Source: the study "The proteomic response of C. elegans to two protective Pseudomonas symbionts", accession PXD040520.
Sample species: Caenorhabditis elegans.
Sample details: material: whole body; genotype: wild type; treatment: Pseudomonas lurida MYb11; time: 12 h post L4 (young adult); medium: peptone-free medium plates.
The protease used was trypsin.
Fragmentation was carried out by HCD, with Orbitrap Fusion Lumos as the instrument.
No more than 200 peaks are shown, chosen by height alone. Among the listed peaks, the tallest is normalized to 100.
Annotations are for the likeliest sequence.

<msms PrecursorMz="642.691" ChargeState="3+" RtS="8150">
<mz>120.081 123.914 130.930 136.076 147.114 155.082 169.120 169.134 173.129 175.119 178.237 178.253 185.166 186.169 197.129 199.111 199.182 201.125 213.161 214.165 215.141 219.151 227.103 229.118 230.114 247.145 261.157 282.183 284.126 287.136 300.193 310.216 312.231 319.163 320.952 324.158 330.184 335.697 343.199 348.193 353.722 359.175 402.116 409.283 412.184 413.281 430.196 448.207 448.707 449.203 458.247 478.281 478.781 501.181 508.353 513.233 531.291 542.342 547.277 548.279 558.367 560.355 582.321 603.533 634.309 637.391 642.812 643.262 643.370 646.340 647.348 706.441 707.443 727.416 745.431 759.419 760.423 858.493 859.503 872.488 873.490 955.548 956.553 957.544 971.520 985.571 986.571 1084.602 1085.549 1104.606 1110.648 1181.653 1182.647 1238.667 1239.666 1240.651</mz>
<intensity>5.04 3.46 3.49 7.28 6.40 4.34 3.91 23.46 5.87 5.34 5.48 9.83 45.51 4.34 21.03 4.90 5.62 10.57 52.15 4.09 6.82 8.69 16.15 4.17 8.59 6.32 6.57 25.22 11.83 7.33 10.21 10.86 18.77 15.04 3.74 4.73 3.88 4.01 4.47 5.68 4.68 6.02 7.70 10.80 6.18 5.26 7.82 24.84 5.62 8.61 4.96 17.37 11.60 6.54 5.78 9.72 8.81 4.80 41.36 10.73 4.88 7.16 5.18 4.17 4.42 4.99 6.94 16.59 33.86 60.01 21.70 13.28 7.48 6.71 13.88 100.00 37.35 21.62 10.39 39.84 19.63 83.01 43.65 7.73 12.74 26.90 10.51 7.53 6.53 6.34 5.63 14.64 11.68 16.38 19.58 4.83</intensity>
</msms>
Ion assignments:
y7 759.419
y9 955.548
y6 646.340
b2 213.161
a2 185.166
y9 13C 956.553
y5 547.277
y7 13C 760.423
y4 448.207
int PV-CO 169.134
y6 13C 647.348
y8 858.493
int PV 197.129
y12 13C 1239.666
b3 312.231
y9²⁺ 478.281
y12 1238.667
int PE 227.103
y3 319.163
y11 1181.653
b7 745.431
b9 971.520
int GPE 284.126
y11 13C 1182.647
y9²⁺ 13C 478.781
int PVI 310.216
int PVIV 409.283
y5 13C 548.279
int VE-CO 201.125
y8 13C 859.503
int VF-CO 219.151
int TQ 230.114
y4-H2O 430.196
y10 1084.602
int TQG 287.136
b5 560.355
b7-H2O 727.416
y1 147.114
int VF 247.145
int QGPE 412.184
int PVIVV 508.353
int VFT 348.193
y11-H2O²⁺ 582.321
imm. F 120.081
int PE-CO 199.111
b5-H2O 542.342
int PEP 324.158
a2 13C 186.169
int GP 155.082
int VE 229.118
b2 13C 214.165
int VFT-H2O 330.184
Candidate sequences: {"LVVFTQGPEPVIVVEGDK": "very strong, 99%"}
Molecular formula: C89H144N20O27
Monoisotopic mass: 1925.0510 Da
Matched intensity: 70%
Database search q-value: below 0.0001
Protein: Adenosine kinase (adk-1, Q93934)
Protein positions: 258-275
Order not fixed by the main ion series: L1-V2, F4-T5, G16-D17